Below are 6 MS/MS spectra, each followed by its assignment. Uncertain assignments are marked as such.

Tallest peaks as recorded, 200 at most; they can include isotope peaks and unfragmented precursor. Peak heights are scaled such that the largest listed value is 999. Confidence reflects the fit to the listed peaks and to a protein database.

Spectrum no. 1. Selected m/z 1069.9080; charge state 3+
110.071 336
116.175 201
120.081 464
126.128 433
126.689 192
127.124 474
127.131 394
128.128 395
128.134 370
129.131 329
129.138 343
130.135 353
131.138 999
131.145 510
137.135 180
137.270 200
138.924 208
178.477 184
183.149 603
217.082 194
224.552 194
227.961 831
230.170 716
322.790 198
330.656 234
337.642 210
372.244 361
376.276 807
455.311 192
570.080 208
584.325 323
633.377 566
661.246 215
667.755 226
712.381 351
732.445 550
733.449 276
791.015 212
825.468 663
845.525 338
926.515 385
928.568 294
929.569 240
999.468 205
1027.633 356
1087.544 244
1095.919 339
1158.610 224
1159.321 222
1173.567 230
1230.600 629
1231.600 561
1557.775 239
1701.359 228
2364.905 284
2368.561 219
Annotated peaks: y1 at 376.276; y3 at 633.377; y4 at 732.445; y5 at 845.525; b2 at 372.244; b4 at 584.325; b5 at 712.381; b6 at 825.468; b7 at 926.515; b10 at 1230.600; y6-CH4SO at 928.568; y7-CH4SO at 1027.633; int. SE at 217.082; immonium F at 120.081; whole tag at 230.170; reporter at 126.128; reporter at 127.124; reporter at 127.131; reporter at 128.128; reporter at 128.134; reporter at 129.131; reporter at 129.138; reporter at 130.135; reporter at 131.138; reporter at 131.145; y4 isotope at 733.449; y6-CH4SO isotope at 929.569; b10 isotope at 1231.600
Best candidate: [+229.1629]-AAPDQLTC[+57.0215]SGPISESLFIVM[+15.9949]LVQEK[+229.1629] (confidence 80%); alternatively [+229.1629]-AAPDQLTC[+57.0215]SGP[+15.9949]ISESLFIVMLVQEK[+229.1629] (confidence 5%)
These differ only in where the modification sits.

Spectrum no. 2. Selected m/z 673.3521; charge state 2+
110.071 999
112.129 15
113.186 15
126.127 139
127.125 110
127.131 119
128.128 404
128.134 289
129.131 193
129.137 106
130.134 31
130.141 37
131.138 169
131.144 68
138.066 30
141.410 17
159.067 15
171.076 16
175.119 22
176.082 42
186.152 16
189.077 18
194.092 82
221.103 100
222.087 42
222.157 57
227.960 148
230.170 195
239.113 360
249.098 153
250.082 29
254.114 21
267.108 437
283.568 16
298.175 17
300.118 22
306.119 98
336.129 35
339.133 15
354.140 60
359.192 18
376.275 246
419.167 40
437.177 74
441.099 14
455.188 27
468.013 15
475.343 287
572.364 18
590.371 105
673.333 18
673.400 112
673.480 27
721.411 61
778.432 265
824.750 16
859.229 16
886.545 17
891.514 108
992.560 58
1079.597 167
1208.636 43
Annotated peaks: y1 at 376.275; y2 at 475.343; y3 at 590.371; y4 at 721.411; y5 at 778.432; y6 at 891.514; y7 at 992.560; y8 at 1079.597; y9 at 1208.636; b2 at 267.108; b3 at 354.140; b4 at 455.188; y3-H2O at 572.364; b2-H2O at 249.098; b3-H2O at 336.129; b4-H2O at 437.177; a2 at 239.113; int. STLG at 359.192; immonium H at 110.071; whole tag at 230.170; reporter at 126.127; reporter at 127.125; reporter at 127.131; reporter at 128.128; reporter at 128.134; reporter at 129.131; reporter at 129.137; reporter at 130.134; reporter at 130.141; reporter at 131.138; reporter at 131.144
Best candidate: HESTLGMDVK[+229.1629] (confidence 99%)
Error: -1.0 ppm

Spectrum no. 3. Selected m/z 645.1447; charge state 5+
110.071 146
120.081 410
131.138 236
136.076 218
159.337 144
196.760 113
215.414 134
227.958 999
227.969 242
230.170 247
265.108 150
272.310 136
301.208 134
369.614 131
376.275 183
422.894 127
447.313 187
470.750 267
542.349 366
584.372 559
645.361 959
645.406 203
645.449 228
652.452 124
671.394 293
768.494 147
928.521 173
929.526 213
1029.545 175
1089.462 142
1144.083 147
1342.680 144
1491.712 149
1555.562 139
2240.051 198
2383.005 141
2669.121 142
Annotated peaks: y1 at 376.275; y2 at 447.313; y3 at 584.372; y5 at 768.494; y6 at 928.521; b1 at 301.208; b3 at 542.349; b4 at 671.394; b8 at 1029.545; immonium H at 110.071; immonium F at 120.081; immonium Y at 136.076; whole tag at 230.170; reporter at 131.138
Best candidate: [+229.1629]-ALQEASEAYLVGLFEDTNLC[+57.0215]AIHAK[+229.1629] (confidence 90%)
Error: +0.8 ppm

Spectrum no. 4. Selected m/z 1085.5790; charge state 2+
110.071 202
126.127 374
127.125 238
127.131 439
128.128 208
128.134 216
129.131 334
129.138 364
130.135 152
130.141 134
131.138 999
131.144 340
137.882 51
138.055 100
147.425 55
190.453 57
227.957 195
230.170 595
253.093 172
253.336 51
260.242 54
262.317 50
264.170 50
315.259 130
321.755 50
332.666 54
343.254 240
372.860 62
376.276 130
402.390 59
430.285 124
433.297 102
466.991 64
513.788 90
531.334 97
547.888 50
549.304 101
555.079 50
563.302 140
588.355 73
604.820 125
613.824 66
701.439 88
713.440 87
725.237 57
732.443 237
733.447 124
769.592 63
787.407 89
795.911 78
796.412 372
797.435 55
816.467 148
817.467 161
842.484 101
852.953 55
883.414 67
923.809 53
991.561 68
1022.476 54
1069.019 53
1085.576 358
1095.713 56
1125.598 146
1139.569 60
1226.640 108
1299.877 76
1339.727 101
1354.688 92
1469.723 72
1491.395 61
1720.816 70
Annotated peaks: y1 at 376.276; y2 at 433.297; y5 at 732.443; y8 at 991.561; b1 at 343.254; b2 at 430.285; b3 at 531.334; b4 at 588.355; b5 at 701.439; b6 at 816.467; a1 at 315.259; whole tag at 230.170; reporter at 126.127; reporter at 127.125; reporter at 127.131; reporter at 128.128; reporter at 128.134; reporter at 129.131; reporter at 129.138; reporter at 130.135; reporter at 130.141; reporter at 131.138; reporter at 131.144; y5 isotope at 733.447; b6 isotope at 817.467
Best candidate: [+229.1629]-LSTGLN[+0.9840]GSMSGTTPTTGK[+229.1629] with an M+1 precursor (confidence 90%)

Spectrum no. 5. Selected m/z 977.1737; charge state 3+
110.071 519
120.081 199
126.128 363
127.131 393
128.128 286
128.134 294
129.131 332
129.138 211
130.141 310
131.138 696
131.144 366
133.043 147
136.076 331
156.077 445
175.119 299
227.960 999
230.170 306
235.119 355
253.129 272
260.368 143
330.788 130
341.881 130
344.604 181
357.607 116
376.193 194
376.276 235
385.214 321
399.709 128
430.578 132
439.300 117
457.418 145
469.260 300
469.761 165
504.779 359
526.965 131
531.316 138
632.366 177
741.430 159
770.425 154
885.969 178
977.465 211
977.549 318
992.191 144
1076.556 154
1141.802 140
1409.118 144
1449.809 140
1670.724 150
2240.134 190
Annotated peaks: y1 at 175.119; y3 at 376.193; b3 at 531.316; b4 at 632.366; b5++ at 385.214; b7++ at 469.260; b8++ at 504.779; immonium H at 110.071; immonium C(cam) at 133.043; whole tag at 230.170; reporter at 126.128; reporter at 127.131; reporter at 128.128; reporter at 128.134; reporter at 129.131; reporter at 129.138; reporter at 130.141; reporter at 131.138; reporter at 131.144; b7++ isotope at 469.761
Best candidate: [+229.1629]-VAMTHPAAVTTC[+57.0215]NLDLEGLITDSNR with an M+1 precursor (confidence 80%)

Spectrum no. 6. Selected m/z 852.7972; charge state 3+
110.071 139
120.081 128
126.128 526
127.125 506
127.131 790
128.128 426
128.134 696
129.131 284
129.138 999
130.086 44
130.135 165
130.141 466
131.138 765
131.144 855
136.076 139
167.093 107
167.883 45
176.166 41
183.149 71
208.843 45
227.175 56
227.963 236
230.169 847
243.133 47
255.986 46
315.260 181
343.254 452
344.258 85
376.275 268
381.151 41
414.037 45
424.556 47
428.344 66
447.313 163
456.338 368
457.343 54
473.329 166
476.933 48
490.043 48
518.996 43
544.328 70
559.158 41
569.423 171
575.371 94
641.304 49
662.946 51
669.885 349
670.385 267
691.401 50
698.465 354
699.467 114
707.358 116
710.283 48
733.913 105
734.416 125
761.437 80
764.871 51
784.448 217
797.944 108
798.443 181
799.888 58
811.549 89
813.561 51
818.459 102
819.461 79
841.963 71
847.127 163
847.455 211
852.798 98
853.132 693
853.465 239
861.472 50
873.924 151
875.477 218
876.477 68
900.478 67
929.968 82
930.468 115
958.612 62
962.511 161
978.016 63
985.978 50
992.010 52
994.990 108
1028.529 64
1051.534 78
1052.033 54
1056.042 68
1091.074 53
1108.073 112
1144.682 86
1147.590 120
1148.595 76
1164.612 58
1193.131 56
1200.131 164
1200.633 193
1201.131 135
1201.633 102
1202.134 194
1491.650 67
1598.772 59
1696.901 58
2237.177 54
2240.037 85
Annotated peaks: y1 at 376.275; y2 at 447.313; y3 at 575.371; y5 at 761.437; y6 at 818.459; y7 at 875.477; y8 at 962.511; y10 at 1147.590; y14 at 1598.772; y14++ at 799.888; y16++ at 929.968; b1 at 343.254; b2 at 456.338; b3 at 569.423; b4 at 698.465; b5 at 811.549; b6 at 958.612; b8 at 1144.682; b9++ at 669.885; b11++ at 733.913; b12++ at 797.944; y17-NH3++ at 985.978; a1 at 315.260; a2 at 428.344; precursor-NH3+++ at 847.127; precursor+++ at 852.798; int. LI at 227.175; int. IE at 243.133; int. ADH[+57.0215] at 381.151; immonium H at 110.071; immonium F at 120.081; whole tag at 230.169; reporter at 126.128; reporter at 127.125; reporter at 127.131; reporter at 128.128; reporter at 128.134; reporter at 129.131; reporter at 129.138; reporter at 130.135; reporter at 130.141; reporter at 131.138; reporter at 131.144; b1 isotope at 344.258; b2 isotope at 457.343; b9++ isotope at 670.385; b4 isotope at 699.467; b11++ isotope at 734.416; b12++ isotope at 798.443; y6 isotope at 819.461; precursor-NH3+++ isotope at 847.455; y7 isotope at 876.477; y16++ isotope at 930.468; y10 isotope at 1148.595
Best candidate: [+229.1629]-LLIEIFADH[+57.0215]AGQSGGGEQAK[+229.1629] (confidence 75%)

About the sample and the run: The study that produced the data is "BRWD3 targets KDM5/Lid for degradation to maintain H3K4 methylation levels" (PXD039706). The material is from Drosophila melanogaster. The sample: material: embryos; time: 18-24 h after egg laying; extract: anti-HA immunoprecipitation; mixed conditions: BRWD3-HA IP and Oregon-R control IP, 3 replicates each. Digestion enzyme: trypsin. MS2 spectra: HCD, acquired on Orbitrap Fusion.